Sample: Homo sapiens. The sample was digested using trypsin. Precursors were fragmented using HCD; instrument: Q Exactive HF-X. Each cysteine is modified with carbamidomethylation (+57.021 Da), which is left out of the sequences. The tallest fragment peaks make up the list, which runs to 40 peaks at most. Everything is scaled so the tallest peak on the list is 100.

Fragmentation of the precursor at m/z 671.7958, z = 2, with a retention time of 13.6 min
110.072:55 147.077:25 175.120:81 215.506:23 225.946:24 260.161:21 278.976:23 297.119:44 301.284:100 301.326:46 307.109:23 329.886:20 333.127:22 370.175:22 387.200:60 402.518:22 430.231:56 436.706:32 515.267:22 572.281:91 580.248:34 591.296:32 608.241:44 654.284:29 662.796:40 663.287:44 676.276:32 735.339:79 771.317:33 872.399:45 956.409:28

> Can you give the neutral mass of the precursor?
1341.577 Da, found by subtracting 1.00728 from the m/z and multiplying the difference by 2.

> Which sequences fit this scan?
(pyro)-QGQSSHYGQPDR
Confidence in the match: 99%

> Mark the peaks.
- 175.120: y1+ +R
- 387.200: y3+ +PD
- 515.267: y4+ +Q
- 572.281: y5+ +G
- 735.339: y6+ +Y
- 872.399: y7+ +H
- 436.706: y7++
- 297.119: b3+ +(pyro)-QGQ
- 608.241: b6+ +SSH
- 771.317: b7+ +Y
- 370.175: y3-NH3+
- 580.248: a6+
- 662.796: p-H2O++
- 663.287: p-NH3++
- 110.072: imm H

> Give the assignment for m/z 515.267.
m/z 515.267 represents y4+, namely the last 4 residues (QPDR), charge 1+.